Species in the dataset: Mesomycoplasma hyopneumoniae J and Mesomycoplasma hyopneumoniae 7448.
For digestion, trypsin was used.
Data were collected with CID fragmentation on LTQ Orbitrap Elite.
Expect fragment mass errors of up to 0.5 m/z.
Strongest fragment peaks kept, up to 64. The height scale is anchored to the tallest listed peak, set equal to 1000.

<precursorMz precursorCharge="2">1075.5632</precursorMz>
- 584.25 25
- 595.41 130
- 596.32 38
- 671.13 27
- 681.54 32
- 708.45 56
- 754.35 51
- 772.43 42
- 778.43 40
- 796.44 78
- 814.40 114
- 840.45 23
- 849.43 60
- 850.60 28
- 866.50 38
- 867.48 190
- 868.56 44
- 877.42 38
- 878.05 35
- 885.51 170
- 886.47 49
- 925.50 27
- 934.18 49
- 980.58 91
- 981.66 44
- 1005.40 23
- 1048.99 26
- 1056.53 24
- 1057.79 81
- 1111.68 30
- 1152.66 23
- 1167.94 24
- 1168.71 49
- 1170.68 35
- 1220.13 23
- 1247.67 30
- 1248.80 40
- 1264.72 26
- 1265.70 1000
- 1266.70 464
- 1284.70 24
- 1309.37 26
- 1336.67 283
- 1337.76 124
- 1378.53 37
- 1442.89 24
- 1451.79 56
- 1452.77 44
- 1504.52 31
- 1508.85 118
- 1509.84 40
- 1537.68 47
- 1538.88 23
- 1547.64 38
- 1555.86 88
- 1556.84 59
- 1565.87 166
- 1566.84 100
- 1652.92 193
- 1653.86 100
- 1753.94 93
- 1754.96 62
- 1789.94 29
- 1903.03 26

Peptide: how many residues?
It has 22 residues.

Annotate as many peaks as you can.
595.41: y5
708.45: y6 +I
866.50: y8 +SA
980.58: y9 +N
1111.68: y10 +M
1168.71: y11 +G
1265.70: y12 +P
1336.67: y13 +A
1451.79: y14 +D
1508.85: y15 +G
1565.87: y16 +G
1652.92: y17 +S
1753.94: y18 +T
934.18: y19(2+) +L
814.40: b9
885.51: b10 +A
1170.68: b13 +PGM
1284.70: b14 +N
1442.89: b16 +SA
1555.86: b17 +I
1789.94: b19 +SF
1903.03: b20 +L
1247.67: y12-H2O
681.54: b8-H2O
796.44: b9-H2O
867.48: b10-H2O
1152.66: b13-H2O
596.32: y5 iso1
868.56: b10-H2O iso1
886.47: b10 iso1
981.66: y9 iso1
1266.70: y12 iso1
1337.76: y13 iso1
1452.77: y14 iso1
1509.84: y15 iso1
1556.84: b17 iso1
1566.84: y16 iso1
1653.86: y17 iso1
1754.96: y18 iso1

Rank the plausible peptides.
IGILTSGGDAPGMNSAISFLTK (0.99)

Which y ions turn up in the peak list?
y5, y6, y8, y9, y10, y11, y12, y13, y14, y15, y16, y17, y18 and y19.